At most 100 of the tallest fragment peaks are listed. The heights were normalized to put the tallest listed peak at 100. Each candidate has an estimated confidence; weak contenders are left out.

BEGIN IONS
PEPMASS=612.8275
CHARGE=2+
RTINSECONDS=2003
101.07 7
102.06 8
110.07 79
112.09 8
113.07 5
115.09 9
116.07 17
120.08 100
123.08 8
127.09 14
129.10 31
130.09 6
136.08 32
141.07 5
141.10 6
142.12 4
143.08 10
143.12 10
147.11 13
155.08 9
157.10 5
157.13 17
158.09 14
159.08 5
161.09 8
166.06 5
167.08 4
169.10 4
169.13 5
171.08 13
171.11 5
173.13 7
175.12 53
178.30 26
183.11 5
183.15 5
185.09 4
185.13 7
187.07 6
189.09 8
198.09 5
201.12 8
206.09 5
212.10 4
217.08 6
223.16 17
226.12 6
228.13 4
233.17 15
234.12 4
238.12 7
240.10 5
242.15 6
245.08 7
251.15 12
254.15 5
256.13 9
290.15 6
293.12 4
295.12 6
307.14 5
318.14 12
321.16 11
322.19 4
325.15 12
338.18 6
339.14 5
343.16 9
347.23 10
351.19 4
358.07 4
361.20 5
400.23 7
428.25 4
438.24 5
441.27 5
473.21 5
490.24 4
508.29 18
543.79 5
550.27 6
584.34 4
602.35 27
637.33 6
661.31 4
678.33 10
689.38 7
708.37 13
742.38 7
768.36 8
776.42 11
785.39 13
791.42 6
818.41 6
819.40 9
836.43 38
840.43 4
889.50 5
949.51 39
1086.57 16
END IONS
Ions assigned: 120.08 = imm. F, 129.10 = y_1-H2O, 130.09 = y_1-NH3, 147.11 = y_1, 161.09 = a_2, 171.08 = b_2-H2O, 189.09 = b_2, 238.12 = internal-PGT-H2O, 256.13 = internal-PGT, 318.14 = b_3-H2O, 343.16 = internal-SPGT, 347.23 = y_3, 584.34 = y_6-H2O, 602.35 = y_6, 689.38 = y_7, 776.42 = y_8, 889.50 = y_9
Peptide: STFLSSPGTSIK
Est. probability: 99%
Elemental formula: C54H89N13O19; Monoisotopic mass: 1223.6398 Da; Bond coverage: 7 of 11; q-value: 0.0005; Species: Scylla paramamosain; Precursor neutral mass: 1223.640 Da; Residues whose order the peaks leave open: S1-T2, P7-T9, S10-I11

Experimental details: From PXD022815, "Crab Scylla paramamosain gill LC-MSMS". Sample from Scylla paramamosain. Protein cleavage by trypsin. Run on Orbitrap Fusion Lumos, fragmented with HCD.